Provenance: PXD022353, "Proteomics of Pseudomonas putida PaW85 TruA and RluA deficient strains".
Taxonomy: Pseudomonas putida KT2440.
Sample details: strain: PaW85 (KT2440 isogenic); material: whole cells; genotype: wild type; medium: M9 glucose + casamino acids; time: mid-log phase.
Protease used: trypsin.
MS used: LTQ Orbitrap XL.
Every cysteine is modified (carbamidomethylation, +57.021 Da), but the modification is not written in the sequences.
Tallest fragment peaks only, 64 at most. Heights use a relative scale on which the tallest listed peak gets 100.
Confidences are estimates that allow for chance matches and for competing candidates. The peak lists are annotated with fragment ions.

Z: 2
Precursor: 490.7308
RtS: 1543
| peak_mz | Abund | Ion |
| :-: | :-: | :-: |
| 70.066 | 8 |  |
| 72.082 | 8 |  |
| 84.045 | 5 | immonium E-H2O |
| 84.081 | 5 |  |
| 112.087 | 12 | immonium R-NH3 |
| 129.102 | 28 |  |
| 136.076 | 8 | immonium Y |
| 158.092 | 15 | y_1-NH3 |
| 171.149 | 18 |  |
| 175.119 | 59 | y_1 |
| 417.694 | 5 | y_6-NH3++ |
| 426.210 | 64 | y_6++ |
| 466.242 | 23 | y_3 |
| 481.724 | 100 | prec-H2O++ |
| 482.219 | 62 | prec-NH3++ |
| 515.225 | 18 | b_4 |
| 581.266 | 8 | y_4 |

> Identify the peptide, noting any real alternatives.
ENRDQYR
How sure: 0.90

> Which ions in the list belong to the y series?
y1, y3, y4 and y6.

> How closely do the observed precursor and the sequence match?
The computed m/z is 490.7309; the error is therefore -0.1 ppm.

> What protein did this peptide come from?
N-succinyl-L,L-diaminopimelate aminotransferase alternative (dapC, Q88MI3), residues 299 to 305.

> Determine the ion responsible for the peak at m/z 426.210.
m/z 426.210 is identified as y_6++, representing the last 6 residues (NRDQYR), charge 2+.